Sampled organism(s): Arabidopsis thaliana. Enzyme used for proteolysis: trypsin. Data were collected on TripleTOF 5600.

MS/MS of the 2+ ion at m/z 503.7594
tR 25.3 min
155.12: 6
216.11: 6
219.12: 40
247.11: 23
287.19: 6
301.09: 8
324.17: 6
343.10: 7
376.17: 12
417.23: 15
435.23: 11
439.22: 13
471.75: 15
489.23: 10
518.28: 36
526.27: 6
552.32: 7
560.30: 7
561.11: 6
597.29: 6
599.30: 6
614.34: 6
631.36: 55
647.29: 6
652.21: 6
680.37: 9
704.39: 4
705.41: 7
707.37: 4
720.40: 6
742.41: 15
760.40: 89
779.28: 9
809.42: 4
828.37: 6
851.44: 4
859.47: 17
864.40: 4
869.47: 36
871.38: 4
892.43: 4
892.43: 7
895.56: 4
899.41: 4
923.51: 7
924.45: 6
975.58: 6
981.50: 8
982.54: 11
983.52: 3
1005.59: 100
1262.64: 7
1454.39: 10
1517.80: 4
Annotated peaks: 518.28 = y(4) | 631.36 = y(5) +L | 760.40 = y(6) +E | 859.47 = y(7) +V | 247.11 = b(2) +M(+15.99)V | 489.23 = b(4) +EL | 614.34 = y(5)-NH3 | 219.12 = a(2) | 471.75 = p-CH4SO++
Likeliest peptide: M(+15.99)VELTNQR (0.95)
Mass error: +12.8 ppm
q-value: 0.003
Measured neutral mass: 1005.504 Da
Order not fixed by the main ion series: T5-R8